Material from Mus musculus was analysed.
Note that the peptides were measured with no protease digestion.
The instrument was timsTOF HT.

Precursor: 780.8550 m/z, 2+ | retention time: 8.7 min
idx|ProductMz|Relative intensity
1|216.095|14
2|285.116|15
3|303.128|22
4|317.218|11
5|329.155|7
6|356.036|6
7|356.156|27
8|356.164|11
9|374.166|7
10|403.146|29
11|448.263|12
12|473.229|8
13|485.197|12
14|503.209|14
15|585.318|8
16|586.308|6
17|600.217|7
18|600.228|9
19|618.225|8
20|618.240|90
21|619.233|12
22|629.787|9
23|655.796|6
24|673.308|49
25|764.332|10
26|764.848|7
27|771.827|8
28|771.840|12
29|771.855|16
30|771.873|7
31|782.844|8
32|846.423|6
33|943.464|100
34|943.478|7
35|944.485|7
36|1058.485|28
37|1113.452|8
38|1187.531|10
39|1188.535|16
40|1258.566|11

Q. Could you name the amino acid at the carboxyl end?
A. Lysine [K].

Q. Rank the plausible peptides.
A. SQSAEDPSSSHMGIK
Certainty: almost certain

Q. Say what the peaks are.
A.
216.095 b2
285.116 b3-H2O
303.128 b3
317.218 y3
356.156 b4-H2O
374.166 b4
403.146 internal SAED
448.263 y4
485.197 b5-H2O
503.209 b5
585.318 y5
600.228 b6-H2O
618.240 b6
629.787 y12++
673.308 y13++
771.840 precursor-H2O++
846.423 y8
943.464 y9
1058.485 y10
1113.452 b11
1187.531 y11
1258.566 y12

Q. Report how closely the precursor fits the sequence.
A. The mass error is +4.4 ppm, as the calculated m/z is 780.8516.

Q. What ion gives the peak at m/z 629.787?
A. The signal at m/z 629.787 is annotated y12++: the last 12 residues (AEDPSSSHMGIK), charge 2+.

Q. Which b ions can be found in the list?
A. b2, b3, b4, b5, b6 and b11.